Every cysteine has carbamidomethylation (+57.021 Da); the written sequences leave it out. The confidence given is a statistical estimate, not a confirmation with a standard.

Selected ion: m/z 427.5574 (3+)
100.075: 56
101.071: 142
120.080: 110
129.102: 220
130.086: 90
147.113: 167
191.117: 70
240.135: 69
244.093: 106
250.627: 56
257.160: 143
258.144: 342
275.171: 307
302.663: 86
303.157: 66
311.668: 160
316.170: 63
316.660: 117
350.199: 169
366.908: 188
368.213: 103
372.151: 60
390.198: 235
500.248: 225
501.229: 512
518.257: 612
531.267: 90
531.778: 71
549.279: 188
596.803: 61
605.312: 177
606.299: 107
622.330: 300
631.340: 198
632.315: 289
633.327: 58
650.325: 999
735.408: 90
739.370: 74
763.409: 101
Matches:
1. AFRSSTIQDQK	confident, 99%
Modifications: none
Precursor mass error: -1.3 ppm
Bond coverage: 8 of 10
Protein match: Actin-binding protein WASF2 (WASF2, Q9Y6W5)
Residues whose order the peaks leave open: R3-S5
Peak identities:
* 147.113 = y1
* 275.171 = y2
* 390.198 = y3
* 518.257 = y4
* 631.340 = y5
* 316.170 = y5++
* 531.778 = y9++
* 605.312 = y10++
* 549.279 = b5
* 650.325 = b6
* 763.409 = b7
* 129.102 = y1-H2O
* 130.086 = y1-NH3
* 257.160 = y2-H2O
* 258.144 = y2-NH3
* 500.248 = y4-H2O
* 501.229 = y4-NH3
* 250.627 = y4-H2O++
* 596.803 = y10-NH3++
* 531.267 = b5-H2O
* 632.315 = b6-H2O
* 316.660 = b6-H2O++
* 191.117 = a2
* 622.330 = a6
* 735.408 = a7
* 244.093 = internal QD
* 372.151 = internal QDQ
* 101.071 = imm(Q)
* 120.080 = imm(F)

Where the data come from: Origin (species): Homo sapiens. Enzyme: trypsin. Ion dissociation was performed by HCD.